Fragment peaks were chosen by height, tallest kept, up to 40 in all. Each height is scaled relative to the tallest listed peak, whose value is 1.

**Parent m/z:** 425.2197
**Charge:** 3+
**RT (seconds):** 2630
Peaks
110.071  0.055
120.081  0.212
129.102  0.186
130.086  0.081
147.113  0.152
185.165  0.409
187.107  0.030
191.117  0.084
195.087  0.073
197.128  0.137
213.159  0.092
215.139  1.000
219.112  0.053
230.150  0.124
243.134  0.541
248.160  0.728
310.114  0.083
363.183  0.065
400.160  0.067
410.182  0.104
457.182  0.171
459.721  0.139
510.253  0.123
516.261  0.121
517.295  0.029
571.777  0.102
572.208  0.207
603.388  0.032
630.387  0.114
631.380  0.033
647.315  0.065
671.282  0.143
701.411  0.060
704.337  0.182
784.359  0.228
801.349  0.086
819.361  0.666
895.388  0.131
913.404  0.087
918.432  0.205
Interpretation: LELVDGHFDTK, almost certain
Modifications: none
Monoisotopic mass: 1272.6350 Da
Error: +1.8 ppm
Explained intensity: 81%
Bonds covered: 9 of 10
From protein: Enolase-phosphatase E1 (ENOPH1, Q9UHY7)
Protein positions: 173-183
Residues the ladder does not order: L1-E2
Assignments:
* 147.113 = y1
* 248.160 = y2
* 363.183 = y3
* 510.253 = y4
* 647.315 = y5
* 704.337 = y6
* 819.361 = y7
* 410.182 = y7++
* 918.432 = y8
* 459.721 = y8++
* 516.261 = y9++
* 243.134 = b2
* 129.102 = y1-H2O
* 130.086 = y1-NH3
* 230.150 = y2-H2O
* 801.349 = y7-H2O
* 571.777 = y10-H2O++
* 215.139 = a2
* 185.165 = int LV-CO
* 195.087 = int GH
* 213.159 = int LV
* 310.114 = int DGH
* 400.160 = int HFD
* 457.182 = int DGHF
* 110.071 = imm(H)
* 120.081 = imm(F)

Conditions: Material from Homo sapiens was analysed. Acquired with HCD fragmentation.